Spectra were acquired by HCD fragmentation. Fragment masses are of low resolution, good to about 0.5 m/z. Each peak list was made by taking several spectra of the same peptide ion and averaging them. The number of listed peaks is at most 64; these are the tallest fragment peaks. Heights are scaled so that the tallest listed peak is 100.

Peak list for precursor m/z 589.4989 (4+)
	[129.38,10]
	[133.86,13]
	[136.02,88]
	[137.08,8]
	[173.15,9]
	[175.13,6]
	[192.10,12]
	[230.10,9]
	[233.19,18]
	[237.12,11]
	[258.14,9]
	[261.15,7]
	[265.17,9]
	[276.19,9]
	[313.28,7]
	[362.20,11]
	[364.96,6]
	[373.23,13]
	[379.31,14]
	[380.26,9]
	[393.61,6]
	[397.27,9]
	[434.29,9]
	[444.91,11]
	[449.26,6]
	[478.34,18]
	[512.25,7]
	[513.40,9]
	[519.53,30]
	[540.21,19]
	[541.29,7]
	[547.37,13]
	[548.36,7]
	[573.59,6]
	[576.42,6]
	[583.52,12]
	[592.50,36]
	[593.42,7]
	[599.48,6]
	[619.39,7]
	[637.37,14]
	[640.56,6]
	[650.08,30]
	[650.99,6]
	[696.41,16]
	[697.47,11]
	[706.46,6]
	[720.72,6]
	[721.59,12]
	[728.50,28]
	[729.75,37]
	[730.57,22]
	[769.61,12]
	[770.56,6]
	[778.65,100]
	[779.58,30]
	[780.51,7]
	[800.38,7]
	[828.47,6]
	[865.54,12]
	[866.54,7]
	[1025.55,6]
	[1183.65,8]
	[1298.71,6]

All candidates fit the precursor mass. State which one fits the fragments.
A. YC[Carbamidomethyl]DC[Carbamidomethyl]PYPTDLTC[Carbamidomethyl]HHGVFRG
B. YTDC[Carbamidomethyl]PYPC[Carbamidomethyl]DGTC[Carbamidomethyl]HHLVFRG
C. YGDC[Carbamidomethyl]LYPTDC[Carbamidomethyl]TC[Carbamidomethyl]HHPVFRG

YTDC[Carbamidomethyl]PYPC[Carbamidomethyl]DGTC[Carbamidomethyl]HHLVFRG, labeled B. Matched ions (b and y): 8 for A, 21 for B and 2 for C.

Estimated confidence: almost certain, 99%
Annotation: imm. Y at 136.02 | a2 at 237.12 | b2 at 265.17 | b3-H2O or y3-NH3 at 362.20 | y6++ at 364.96 | y3 at 379.31 | b7++ at 449.26 | y4 at 478.34 | a4 at 512.25 | y8++ or y13-H2O+++ at 513.40 | y13+++ at 519.53 | b4 at 540.21 | b4 iso1 at 541.29 | y10-H2O++ at 583.52 | y10++ at 592.50 | b5-H2O at 619.39 | b5 at 637.37 | y11++ at 650.08 | y6 at 728.50 | y12++ at 729.75 | y13-H2O++ at 769.61 | y13++ at 778.65 | b6 at 800.38 | y7 at 865.54 | y7 iso1 at 866.54 | y8 at 1025.55 | y10 at 1183.65 | y11 at 1298.71